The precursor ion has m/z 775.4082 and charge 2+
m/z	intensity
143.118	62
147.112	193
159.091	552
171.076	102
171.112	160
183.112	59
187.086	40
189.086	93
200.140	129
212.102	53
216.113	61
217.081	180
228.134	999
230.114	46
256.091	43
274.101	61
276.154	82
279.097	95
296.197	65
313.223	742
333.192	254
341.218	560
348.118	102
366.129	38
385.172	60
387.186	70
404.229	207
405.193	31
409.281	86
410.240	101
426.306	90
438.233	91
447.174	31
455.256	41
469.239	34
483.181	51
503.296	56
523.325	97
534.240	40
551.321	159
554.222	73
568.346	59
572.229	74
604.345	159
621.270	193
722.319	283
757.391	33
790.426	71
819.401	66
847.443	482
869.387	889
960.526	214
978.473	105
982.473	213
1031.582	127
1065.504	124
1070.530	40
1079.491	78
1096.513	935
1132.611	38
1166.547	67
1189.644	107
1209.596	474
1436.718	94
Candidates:
1) IGGLINIFTSEEEK 99%
Modifications: none | Elemental formula: C69H112N16O24 | Calculated monoisotopic mass: 1548.8035 Da | Mass error: -1.1 ppm | Share of listed intensity explained: 62% | Backbone bonds with an ion: 13 of 13 | Source protein: Ribosomal RNA processing protein 1 homolog (rrp-1, Q18674) | Species: Caenorhabditis elegans | Precursor neutral mass: 1548.802 Da | Stretches of unproven order: none
Identified fragments:
147.112  y1
276.154  y2
405.193  y3
534.240  y4
621.270  y5
722.319  y6
869.387  y7
982.473  y8
1096.513  y9
1209.596  y10
1436.718  y13
171.112  b2
228.134  b3
341.218  b4
568.346  b6
387.186  y3-18
1079.491  y9-17
551.321  b6-17
143.118  a2
200.140  a3
313.223  a4
171.076  int. TS-18
189.086  int. TS
217.081  int. SE
447.174  int. TSEE

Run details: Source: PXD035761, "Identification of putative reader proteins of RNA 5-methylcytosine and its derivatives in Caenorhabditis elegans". organism=Caenorhabditis elegans. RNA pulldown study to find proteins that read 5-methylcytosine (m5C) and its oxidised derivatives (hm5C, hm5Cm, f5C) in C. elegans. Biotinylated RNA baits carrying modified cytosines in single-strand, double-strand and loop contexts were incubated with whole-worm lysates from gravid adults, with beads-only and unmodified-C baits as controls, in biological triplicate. Experimental condition: material: whole worm lysate, RNA bait pulldown; time: gravid adult; medium: NGM plates with E. coli HB101. The digestion used trypsin. The measurements were made on Q Exactive. Fragments with a clear isotope pattern were recalculated as singly charged ions.